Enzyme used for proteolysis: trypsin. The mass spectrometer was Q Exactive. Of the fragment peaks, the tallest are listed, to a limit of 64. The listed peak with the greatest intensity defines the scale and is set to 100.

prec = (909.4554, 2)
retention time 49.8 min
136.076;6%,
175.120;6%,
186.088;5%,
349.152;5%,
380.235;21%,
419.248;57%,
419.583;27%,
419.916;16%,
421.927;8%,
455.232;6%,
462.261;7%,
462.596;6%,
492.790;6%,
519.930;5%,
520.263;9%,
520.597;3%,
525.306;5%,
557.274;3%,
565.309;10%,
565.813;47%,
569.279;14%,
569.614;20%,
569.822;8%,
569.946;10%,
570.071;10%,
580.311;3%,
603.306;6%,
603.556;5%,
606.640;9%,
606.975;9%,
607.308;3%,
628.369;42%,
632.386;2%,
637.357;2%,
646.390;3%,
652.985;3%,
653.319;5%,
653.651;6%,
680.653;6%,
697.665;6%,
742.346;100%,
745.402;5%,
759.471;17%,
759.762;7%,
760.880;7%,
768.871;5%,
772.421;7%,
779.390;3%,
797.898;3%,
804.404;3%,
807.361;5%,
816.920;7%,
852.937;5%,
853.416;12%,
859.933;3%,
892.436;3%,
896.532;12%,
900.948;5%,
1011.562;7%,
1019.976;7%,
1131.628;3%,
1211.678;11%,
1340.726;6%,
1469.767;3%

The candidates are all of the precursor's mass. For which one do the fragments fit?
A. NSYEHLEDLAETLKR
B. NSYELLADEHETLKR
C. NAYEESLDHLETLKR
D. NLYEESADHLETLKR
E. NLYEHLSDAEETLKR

Choice C, NAYEESLDHLETLKR. Matched fragment ions of the b and y series: 2 for A, 2 for B, 12 for C, 6 for D and 2 for E.

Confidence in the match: 99%
Fragment matches: immonium Y (136.08); y1 (175.12); b2 (186.09); b3 (349.15); y5 (646.39); y6 (759.47); b7 (807.36); y13++ (816.92); y7 (896.53); p-NH3++ (900.95); y8 (1011.56); y10 (1211.68); y11 (1340.73); y12 (1469.77)